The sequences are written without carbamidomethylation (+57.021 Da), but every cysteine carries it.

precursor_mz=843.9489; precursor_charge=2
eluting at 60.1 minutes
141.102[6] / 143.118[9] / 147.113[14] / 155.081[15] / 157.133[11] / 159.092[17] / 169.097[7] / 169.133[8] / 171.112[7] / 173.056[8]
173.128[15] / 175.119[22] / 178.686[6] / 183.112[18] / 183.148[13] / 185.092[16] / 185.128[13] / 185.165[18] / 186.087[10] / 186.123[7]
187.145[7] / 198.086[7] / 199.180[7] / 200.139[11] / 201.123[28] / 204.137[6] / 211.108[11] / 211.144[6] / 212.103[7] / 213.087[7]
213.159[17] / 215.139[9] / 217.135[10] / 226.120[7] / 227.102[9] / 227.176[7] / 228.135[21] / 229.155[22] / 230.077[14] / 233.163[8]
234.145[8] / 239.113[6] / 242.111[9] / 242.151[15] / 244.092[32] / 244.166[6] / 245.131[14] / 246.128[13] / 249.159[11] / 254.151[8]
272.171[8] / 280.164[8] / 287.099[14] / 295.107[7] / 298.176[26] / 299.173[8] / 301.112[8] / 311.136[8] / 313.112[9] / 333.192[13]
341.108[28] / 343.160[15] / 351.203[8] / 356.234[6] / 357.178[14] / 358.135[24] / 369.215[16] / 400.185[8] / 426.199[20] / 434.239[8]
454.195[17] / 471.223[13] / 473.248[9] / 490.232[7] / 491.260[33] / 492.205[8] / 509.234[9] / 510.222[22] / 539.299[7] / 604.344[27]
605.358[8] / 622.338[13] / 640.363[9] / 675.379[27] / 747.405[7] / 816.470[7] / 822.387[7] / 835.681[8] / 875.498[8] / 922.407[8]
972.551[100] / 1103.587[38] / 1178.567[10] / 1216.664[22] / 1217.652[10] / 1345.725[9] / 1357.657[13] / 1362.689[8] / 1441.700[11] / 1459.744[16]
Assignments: 147.113 y1, 159.092 imm. W, 200.139 a2, 211.108 b2-NH3, 228.135 b2, 242.151 GAL internal, 244.092 N[Deamidated]GA internal, 280.164 PSI-H2O internal, 287.099 NN[Deamidated]G internal, 298.176 PSI internal, 333.192 y2, 343.160 b3, 357.178 N[Deamidated]GAL internal, 358.135 NN[Deamidated]GA internal, 369.215 PSIA internal, 400.185 b4, 434.239 y3, 454.195 b5-NH3, 471.223 b5, 473.248 y4-H2O, 491.260 y4, 604.344 y5, 675.379 y6, 875.498 y8, 972.551 y9, 1103.587 y10, 1216.664 y11, 1459.744 y14
Rank 1: LNN[Deamidated]GALMPSIALGTWK
Probability: 99%
Not ruled out: none found
Mods: deamidation on N3
Elemental formula: C76H123N19O22S
Monoisotopic mass: 1685.8811 Da
Share of listed intensity explained: 43%
Bond coverage: 13 of 15
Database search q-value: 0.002
Residues whose order the peaks leave open: L1-N2, S9-I10

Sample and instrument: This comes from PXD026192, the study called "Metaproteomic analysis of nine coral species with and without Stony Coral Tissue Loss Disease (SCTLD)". The sample: organism: Dichocoenia stokesii; material: coral nubbin (tissue with skeleton). Peptides were produced with trypsin as the protease. Analysis was carried out on Orbitrap Fusion Lumos.